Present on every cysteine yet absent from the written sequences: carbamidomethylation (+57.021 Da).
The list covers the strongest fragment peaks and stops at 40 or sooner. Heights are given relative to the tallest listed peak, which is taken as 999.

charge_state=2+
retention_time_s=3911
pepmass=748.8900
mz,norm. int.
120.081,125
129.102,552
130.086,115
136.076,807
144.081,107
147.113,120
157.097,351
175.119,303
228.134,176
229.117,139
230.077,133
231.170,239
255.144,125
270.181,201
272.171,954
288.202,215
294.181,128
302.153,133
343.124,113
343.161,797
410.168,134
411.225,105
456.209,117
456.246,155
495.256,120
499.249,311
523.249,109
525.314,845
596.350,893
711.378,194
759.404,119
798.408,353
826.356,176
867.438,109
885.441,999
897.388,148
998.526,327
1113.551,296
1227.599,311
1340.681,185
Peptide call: (carb)-ILNDLSSDAPGVPR 99%
Modifications: carbamylation on the N-terminus; Formula: C63H105N19O23; Mass error: +1.6 ppm; Cleavages seen: 11 of 13; Stretches of unproven order: P10-V12
Assignments: 885.441 -> y(9), 272.171 -> y(2), 596.350 -> y(6), 525.314 -> y(5), 343.161 -> internal LND, 129.102 -> a(1), 798.408 -> y(8), 157.097 -> b(1), 998.526 -> y(10), 1227.599 -> y(12), 499.249 -> b(4), 175.119 -> y(1), 1113.551 -> y(11), 270.181 -> b(2), 711.378 -> y(7), 1340.681 -> y(13), 228.134 -> internal LN, 456.246 -> internal LNDL, 229.117 -> internal DL, 230.077 -> internal ND, 255.144 -> y(2)-NH3, 867.438 -> y(9)-H2O

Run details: Sample from Homo sapiens. Conditions of this sample: clinical group: histologically normal; time: adult; material: monocytes; extract: basic reversed-phase peptide fractionation; method: basic reversed-phase fractionation, LTQ Orbitrap Elite; fraction: 11. enzyme=trypsin. Fragmentation: HCD.